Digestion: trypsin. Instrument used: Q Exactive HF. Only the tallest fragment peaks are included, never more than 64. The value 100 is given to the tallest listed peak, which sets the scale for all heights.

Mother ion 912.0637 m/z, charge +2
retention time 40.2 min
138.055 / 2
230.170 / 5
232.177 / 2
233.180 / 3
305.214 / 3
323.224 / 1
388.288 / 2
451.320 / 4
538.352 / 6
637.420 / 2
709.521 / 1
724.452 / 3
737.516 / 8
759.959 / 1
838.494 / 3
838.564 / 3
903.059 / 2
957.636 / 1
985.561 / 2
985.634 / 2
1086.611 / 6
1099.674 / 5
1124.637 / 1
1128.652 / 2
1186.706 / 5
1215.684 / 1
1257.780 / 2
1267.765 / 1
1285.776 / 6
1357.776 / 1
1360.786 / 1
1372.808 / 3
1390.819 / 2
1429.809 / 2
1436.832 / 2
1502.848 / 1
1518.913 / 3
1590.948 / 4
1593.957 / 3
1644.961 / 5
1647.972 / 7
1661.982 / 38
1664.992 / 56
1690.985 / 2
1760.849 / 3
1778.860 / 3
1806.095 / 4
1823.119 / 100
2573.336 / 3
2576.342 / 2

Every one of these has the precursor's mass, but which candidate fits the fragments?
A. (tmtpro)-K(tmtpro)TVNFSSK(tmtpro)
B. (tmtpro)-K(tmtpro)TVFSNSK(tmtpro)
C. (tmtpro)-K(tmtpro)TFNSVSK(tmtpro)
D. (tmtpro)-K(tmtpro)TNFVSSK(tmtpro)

C, which is (tmtpro)-K(tmtpro)TFNSVSK(tmtpro). How many b and y ions does each candidate match? 8 for A, 8 for B, 14 for C and 10 for D.

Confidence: firm, 99%
Explained peaks: intact tag (305.21) | y(1)+ (451.32) | y(2)+ (538.35) | y(3)+ (637.42) | a(1)+ (709.52) | y(4)+ (724.45) | b(1)+ (737.52) | y(5)+ (838.49) | b(2)+ (838.56) | precursor-H2O++ (903.06) | a(3)+ (957.64) | y(6)+ (985.56) | b(3)+ (985.63) | y(7)+ (1086.61) | b(4)+ (1099.67) | b(5)+ (1186.71) | a(6)+ (1257.78) | b(6)-H2O+ (1267.77) | b(6)+ (1285.78) | b(7)+ (1372.81) | precursor+ (1823.12)